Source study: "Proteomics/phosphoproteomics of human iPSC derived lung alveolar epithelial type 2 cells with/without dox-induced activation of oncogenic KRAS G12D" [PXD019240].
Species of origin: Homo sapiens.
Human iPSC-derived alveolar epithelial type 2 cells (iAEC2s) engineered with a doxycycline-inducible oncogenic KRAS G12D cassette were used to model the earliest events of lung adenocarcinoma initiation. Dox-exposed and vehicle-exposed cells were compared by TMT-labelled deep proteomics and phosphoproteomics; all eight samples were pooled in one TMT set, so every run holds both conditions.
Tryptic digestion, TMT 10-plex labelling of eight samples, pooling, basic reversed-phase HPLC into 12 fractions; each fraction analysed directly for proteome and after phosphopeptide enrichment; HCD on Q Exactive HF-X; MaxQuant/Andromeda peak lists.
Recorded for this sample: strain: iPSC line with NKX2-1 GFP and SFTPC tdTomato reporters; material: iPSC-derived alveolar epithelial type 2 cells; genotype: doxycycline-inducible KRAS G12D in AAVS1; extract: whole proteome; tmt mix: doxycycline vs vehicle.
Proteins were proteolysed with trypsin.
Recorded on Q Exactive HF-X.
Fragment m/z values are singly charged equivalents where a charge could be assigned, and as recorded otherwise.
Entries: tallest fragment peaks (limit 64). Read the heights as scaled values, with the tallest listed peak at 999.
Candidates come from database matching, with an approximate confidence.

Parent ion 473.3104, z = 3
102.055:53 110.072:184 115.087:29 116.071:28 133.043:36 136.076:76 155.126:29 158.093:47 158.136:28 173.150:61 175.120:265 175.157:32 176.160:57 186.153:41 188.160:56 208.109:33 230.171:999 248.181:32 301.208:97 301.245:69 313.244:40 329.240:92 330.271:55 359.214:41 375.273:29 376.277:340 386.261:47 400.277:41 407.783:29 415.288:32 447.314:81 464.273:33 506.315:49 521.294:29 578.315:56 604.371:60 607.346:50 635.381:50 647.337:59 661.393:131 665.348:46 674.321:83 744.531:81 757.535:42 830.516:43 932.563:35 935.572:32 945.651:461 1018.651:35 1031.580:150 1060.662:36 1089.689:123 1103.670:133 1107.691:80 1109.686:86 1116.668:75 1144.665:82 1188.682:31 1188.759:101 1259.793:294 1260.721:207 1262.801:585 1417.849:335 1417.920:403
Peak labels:
intact tag 230.171
a1 301.245
b1 329.240
y1 376.277
b2 400.277
b4²⁺ 407.783
y3 604.371
y4 661.393
b3 757.535
y5 1018.651
y6 1089.689
parent 1417.920
Possible identities:
1) (tmt)-VAK(tmt)GPMK(tmt) (prob. 90%)
Modified residues: a TMT 6/10/11-plex tag on the N-terminus, a TMT 6/10/11-plex tag on K3 and a TMT 6/10/11-plex tag on K7
Precursor mass error: -0.1 ppm
Share of listed intensity explained: 33%
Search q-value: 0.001
Species: Homo sapiens